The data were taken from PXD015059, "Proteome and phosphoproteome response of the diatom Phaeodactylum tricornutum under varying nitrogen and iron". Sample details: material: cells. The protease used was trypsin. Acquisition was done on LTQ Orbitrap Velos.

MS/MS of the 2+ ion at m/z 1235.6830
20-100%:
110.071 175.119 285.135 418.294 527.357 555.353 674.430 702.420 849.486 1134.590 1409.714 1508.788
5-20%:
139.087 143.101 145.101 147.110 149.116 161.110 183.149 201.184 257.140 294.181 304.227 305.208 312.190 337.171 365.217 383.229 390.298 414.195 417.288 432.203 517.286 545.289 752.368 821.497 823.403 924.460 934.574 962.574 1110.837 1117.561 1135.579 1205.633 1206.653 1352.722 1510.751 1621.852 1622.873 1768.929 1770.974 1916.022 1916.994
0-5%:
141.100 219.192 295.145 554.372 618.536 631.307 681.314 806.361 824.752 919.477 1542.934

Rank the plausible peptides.
[+304.2054]-LHFFLVGFAPLTAAGSQSFR (near certain)

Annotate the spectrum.
418.294 b1, 555.353 b2, 1409.714 y14, 527.357 a2, 1134.590 y11, 849.486 b4, 110.071 imm H, 702.420 b3, 674.430 a3, 1508.788 y15, 285.135 internal HF, 175.119 y1, 1205.633 y12, 390.298 a1, 1768.929 y17, 257.140 internal HF-CO, 1621.852 y16, 432.203 internal HFF, 545.289 internal HFFL, 1916.022 y18, 294.181 internal PLT-H2O, 962.574 b5, 823.403 y8, 934.574 a5, 752.368 y7, 312.190 internal PLT, 1352.722 y13, 383.229 internal APLT, 924.460 y9, 821.497 a4, 1117.561 y11-NH3, 295.145 internal FF

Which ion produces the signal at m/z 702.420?
Assignment for m/z 702.420: b3, i.e. the first 3 residues (LHF), charge 1+.

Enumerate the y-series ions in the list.
y1, y7, y8, y9, y11, y12, y13, y14, y15, y16, y17 and y18.

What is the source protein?
Tubulin beta chain (PTTT1_LOCUS7008, A0A8J9X3H8), residues 241 to 260 (other genes whose proteins hold it: 1).